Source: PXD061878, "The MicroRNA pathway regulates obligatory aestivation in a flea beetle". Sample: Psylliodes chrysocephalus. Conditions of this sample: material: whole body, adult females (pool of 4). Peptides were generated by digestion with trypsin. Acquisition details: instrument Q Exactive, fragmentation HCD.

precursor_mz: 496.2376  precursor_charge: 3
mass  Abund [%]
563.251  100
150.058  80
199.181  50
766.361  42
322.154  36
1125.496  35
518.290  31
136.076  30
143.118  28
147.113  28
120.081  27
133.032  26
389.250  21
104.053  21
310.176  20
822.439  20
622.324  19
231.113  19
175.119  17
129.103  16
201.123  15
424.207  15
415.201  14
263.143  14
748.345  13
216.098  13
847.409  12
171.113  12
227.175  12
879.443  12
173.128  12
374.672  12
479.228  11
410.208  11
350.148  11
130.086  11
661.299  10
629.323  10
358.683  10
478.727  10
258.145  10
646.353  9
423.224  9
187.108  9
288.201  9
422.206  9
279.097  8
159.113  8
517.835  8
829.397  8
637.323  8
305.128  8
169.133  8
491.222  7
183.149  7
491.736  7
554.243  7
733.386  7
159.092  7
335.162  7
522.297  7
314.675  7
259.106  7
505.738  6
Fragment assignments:
* 150.058 = y(1)+ +M
* 263.143 = y(2)+ +L
* 661.299 = b(6)+
* 748.345 = b(7)+ +S
* 374.672 = b(7)++
* 847.409 = b(8)+ +V
* 424.207 = b(8)++
* 505.738 = b(9)++ +Y
* 1125.496 = b(10)+ +D
* 563.251 = b(10)++
* 322.154 = b(6)-H2O++
* 829.397 = b(8)-H2O+
* 415.201 = b(8)-H2O++
* 554.243 = b(10)-H2O++
* 104.053 = imm(M)
* 136.076 = imm(Y)
Proposed peptide: SGHLHESVYDVLM (confident, 99%)
Formula: C65H99N17O21S
Mass error: -0.8 ppm
Share of listed intensity explained: 38%
Bonds covered: 7 of 12
Taxon: Psylliodes chrysocephalus
Neutral mass: 1485.691 Da
Specificity: one end was not made by the enzyme
Residues the ladder does not order: S1-E6